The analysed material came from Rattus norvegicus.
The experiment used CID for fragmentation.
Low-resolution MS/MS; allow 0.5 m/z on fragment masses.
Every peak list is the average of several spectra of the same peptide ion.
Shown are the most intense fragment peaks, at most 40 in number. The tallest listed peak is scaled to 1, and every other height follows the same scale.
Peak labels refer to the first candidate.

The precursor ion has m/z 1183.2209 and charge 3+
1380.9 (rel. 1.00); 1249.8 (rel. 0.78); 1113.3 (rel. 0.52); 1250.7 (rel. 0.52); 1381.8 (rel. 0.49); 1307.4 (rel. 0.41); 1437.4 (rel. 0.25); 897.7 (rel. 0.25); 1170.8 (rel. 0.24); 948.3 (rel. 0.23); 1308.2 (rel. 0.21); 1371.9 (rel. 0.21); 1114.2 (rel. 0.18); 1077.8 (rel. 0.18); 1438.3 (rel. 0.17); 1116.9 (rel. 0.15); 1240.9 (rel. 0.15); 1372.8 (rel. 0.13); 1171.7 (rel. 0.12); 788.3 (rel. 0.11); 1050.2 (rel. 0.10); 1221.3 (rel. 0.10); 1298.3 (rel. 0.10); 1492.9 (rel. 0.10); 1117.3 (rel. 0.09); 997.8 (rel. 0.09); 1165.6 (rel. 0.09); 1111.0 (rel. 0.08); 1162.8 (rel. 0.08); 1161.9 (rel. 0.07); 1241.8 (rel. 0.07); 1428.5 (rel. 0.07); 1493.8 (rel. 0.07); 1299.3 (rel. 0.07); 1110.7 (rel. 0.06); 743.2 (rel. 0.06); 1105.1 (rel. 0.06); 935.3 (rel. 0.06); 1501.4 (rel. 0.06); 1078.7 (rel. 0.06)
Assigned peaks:
  743.2 y12^2
  897.7 y15^2
  948.3 y16^2
  997.8 y17^2
  1077.8 y18^2
  1113.3 y19^2
  1170.8 y20^2
  1221.3 y21^2
  1249.8 y22^2
  1307.4 y23^2
  1380.9 y24^2
  1437.4 y25^2
  1501.4 y26^2
  1116.9 y28^3
  788.3 b6
  935.3 b7
  1298.3 y23-18^2
  1371.9 y24-18^2
Likeliest peptide: AEWC(+57.02)QIFDGTDAC(+57.02)VTPVLTLEEALHHQHNR (very likely, 90%)
Elemental formula: C153H231N45O49S2; Monoisotopic mass: 3546.6409 Da; Intensity explained: 61%; Bonds covered: 14 of 29; Source protein: Alpha-methylacyl-CoA racemase (Amacr, P70473); Protein's organism: Rattus norvegicus; Stretches of unproven order: A1-E2, W3-C4, P16-L18, T19-R30